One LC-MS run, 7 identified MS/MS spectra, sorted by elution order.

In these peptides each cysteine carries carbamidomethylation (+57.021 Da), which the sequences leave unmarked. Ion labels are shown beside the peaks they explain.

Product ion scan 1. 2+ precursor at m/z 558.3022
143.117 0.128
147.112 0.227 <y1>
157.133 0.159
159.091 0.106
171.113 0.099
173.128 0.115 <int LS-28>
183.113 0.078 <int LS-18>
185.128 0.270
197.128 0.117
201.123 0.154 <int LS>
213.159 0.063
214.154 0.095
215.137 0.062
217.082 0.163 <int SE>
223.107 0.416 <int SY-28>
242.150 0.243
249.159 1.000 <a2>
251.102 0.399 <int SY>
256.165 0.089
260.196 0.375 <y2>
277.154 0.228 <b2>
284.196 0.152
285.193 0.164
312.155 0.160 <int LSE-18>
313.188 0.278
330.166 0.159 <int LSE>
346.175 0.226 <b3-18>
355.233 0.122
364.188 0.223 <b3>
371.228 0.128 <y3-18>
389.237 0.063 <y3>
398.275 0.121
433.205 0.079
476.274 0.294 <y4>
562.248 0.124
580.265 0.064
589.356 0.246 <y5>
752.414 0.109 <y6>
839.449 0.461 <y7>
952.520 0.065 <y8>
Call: YLSYLSELK
Confidence in the match: confident, 99%
Other contenders: none
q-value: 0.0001
From protein: Alpha-aminoadipate reductase (MMYC01_203516, A0A175W7A4)
Position in protein: 1130-1138
Neutral mass: 1114.590 Da

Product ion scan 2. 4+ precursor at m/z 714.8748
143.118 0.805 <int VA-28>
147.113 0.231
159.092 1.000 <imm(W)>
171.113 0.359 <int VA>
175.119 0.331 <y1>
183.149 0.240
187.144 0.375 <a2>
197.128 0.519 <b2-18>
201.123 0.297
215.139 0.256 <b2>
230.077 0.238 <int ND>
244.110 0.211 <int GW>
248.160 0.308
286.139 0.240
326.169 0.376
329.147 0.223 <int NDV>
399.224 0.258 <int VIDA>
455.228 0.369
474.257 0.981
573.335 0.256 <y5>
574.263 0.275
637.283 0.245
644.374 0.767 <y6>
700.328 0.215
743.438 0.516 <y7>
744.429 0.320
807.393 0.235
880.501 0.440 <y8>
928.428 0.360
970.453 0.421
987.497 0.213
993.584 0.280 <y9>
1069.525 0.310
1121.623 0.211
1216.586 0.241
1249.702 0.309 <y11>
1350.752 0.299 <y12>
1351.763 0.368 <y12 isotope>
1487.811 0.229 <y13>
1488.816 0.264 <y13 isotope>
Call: LTAGWNDVIDANVHTQQLHVAVEAVR
Confidence in the match: probable, 90%
Other contenders: none
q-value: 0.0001
From protein: MICOS complex subunit MIC60 (MMYC01_200350, A0A175WHY0)
Position in protein: 496-521
Neutral mass: 2855.470 Da

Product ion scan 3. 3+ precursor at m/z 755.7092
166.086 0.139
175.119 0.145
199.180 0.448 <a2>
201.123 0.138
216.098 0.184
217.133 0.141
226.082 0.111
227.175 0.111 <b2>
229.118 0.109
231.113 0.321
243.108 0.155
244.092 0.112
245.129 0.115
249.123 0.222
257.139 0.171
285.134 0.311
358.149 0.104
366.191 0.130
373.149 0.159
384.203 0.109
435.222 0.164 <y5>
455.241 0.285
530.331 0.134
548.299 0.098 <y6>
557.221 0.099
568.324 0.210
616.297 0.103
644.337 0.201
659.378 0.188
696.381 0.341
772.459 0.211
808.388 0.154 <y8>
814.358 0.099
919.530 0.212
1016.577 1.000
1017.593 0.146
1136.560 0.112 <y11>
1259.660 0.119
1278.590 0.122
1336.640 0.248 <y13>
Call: IISQADGMIAEAEKEMLGGSSK
Confidence in the match: probable, 90%
Other contenders: none
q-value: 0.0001
From protein: Homoaconitase, mitochondrial (MMYC01_206528, A0A175VYP3)
Position in protein: 556-577
Neutral mass: 2264.106 Da

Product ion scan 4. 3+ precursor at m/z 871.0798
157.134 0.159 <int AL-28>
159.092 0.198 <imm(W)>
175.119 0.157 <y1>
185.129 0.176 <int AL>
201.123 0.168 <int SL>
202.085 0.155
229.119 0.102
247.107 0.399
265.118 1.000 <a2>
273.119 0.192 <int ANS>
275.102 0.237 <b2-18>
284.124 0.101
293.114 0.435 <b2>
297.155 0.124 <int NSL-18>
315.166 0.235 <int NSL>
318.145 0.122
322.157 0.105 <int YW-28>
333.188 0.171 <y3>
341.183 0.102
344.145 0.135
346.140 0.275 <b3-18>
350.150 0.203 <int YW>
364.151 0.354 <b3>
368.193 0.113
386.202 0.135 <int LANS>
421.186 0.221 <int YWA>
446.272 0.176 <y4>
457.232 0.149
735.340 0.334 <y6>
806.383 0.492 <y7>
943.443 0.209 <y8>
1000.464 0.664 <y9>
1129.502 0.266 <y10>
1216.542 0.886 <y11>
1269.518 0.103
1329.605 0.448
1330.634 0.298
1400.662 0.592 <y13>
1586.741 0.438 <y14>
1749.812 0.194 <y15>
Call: EYALANSLYWALSEGHACEISAR
Confidence in the match: confident, 99%
Other contenders: none
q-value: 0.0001
From protein: ATP synthase subunit gamma (MMYC01_200549, A0A175WGP4)
Position in protein: 230-252
Neutral mass: 2610.218 Da

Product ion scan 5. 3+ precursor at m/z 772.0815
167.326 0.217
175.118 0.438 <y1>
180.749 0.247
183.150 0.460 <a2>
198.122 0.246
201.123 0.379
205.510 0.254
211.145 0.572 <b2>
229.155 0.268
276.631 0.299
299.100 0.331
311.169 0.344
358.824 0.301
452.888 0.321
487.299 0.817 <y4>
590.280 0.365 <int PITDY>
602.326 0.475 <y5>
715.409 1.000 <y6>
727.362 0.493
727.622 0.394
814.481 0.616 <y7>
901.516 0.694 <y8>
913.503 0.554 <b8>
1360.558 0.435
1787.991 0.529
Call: LPLPITDYVGDQTSVLDQAIR
Confidence in the match: probable, 90%
Other contenders: none
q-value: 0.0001
From protein: Putative helicase mug81 (MMYC01_204817, A0A175W858)
Position in protein: 1732-1752
Neutral mass: 2313.223 Da

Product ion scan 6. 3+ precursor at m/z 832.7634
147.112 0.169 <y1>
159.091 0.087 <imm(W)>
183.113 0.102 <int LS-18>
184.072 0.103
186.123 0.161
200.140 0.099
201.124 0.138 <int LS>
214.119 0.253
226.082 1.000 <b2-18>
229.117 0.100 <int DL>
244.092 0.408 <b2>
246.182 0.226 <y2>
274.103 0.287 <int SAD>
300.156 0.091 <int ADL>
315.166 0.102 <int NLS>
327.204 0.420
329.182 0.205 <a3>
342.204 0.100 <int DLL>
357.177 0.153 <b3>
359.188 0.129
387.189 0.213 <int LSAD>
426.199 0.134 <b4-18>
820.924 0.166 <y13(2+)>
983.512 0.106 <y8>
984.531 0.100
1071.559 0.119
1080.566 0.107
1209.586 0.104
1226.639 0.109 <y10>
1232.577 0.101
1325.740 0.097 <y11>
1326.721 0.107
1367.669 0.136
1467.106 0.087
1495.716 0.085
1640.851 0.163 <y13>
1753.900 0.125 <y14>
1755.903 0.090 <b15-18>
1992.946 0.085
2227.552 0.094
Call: [+42.0106]-SNLSADLLWEVSRPYNSYLVK
Confidence in the match: probable, 90%
Other contenders: none
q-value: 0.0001
From protein: Ribosomal eL28/Mak16 domain-containing protein (MMYC01_208763, A0A175VNZ2)
Position in protein: 2-22
Neutral mass: 2495.268 Da

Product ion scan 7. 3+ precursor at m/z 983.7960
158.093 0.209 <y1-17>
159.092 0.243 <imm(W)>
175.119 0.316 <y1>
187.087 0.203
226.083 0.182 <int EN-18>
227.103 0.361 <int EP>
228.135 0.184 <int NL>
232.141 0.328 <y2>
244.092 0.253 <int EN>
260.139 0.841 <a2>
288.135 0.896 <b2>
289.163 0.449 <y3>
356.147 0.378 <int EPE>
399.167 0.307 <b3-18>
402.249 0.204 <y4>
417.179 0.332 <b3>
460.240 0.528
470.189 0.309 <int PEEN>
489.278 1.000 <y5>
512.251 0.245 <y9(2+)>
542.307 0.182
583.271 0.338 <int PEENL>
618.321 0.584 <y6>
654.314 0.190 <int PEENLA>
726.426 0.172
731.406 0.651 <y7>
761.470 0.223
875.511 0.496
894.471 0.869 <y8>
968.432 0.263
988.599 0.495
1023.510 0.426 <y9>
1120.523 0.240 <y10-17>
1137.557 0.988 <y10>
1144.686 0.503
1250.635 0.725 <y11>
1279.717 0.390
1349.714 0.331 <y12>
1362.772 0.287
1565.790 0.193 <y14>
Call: TWEPEENLAENASEVLNEYLESIGGR
Confidence in the match: confident, 99%
Other contenders: none
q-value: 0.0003
From protein: Chromo domain-containing protein 2 (MMYC01_200064, A0A150ASK6)
Position in protein: 150-175
Neutral mass: 2948.366 Da

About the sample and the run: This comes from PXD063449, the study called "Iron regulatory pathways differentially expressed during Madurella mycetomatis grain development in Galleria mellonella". Taxon: Madurella mycetomatis. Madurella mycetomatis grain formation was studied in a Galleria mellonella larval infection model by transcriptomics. Experimental condition: strain: MM55; material: mycelia; treatment: iron limitation; time: 7 days; medium: iron-deplete yeast nitrogen base with glucose and glutamine, pH 6.5; extract: SDS lysate, FASP tryptic digest. Digestion was done with trypsin. Spectra from Q Exactive, fragmentation method HCD.